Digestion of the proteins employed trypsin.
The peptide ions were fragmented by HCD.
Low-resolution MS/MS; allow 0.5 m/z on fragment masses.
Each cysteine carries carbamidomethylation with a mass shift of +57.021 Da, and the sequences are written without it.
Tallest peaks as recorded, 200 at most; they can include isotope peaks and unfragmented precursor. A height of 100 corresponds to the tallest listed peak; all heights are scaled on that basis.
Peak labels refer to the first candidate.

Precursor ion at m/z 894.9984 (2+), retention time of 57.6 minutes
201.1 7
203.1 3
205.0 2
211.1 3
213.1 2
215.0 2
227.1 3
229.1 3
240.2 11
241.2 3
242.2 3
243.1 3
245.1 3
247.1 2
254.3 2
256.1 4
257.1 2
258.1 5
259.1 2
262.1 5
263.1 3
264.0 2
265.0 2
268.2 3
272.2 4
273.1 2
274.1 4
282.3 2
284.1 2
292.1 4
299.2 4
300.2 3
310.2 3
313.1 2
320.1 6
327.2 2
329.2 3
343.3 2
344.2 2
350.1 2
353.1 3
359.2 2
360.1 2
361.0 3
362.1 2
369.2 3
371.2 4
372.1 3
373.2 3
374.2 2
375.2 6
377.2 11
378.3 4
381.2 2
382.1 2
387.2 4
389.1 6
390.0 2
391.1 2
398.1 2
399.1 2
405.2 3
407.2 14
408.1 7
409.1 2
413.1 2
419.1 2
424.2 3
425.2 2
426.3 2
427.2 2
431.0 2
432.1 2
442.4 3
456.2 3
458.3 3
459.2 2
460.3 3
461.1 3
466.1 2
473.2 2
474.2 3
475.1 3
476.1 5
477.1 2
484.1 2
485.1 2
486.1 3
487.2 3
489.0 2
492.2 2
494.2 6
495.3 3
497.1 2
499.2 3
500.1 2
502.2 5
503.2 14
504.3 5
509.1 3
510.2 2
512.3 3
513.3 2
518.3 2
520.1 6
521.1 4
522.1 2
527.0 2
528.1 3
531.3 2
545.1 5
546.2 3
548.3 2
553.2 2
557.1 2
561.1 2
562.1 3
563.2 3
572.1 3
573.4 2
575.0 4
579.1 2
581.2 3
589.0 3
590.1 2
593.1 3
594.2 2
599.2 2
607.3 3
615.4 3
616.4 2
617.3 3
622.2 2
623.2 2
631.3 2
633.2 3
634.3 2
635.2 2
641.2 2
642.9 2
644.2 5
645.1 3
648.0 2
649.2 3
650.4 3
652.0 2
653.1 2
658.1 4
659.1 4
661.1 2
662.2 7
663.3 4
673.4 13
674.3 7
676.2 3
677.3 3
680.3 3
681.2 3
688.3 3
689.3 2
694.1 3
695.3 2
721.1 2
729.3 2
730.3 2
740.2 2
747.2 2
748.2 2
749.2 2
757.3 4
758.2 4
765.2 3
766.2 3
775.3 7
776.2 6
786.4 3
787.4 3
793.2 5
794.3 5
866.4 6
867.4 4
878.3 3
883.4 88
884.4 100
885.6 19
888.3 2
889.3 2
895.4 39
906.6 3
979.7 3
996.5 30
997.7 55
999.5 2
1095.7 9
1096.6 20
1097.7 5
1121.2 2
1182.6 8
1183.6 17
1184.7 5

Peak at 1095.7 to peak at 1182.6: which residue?
The observed gap, 86.9, agrees with the residue mass of serine (S), 87.0.

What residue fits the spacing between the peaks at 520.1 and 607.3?
Taking the difference yields 87.2, in agreement with serine (S), residue mass 87.0.

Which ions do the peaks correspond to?
y(2) +SR = 262.1 | y(3) +L = 375.2 | y(4) +Q = 503.2 | y(6) +GI = 673.4 | y(7) +I = 786.4 | y(8) +P = 883.4 | y(9) +L = 996.5 | y(10) +V = 1095.7 | y(11) +S = 1182.6 | b(2) +LS = 201.1 | b(3) +G = 258.1 | b(4) +F = 405.2 | b(5) +D = 520.1 | b(6) +S = 607.3 | b(3)-H2O = 240.2 | b(4)-H2O = 387.2 | b(5)-H2O = 502.2 | b(7)-H2O = 676.2 | b(8)-H2O = 775.3 | a(4) = 377.2 | a(5) = 492.2 | y(4) 13C = 504.3 | y(6) 13C = 674.3

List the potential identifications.
LSGFDSSVLPIGIQLSR
Match confidence: almost certain, 99%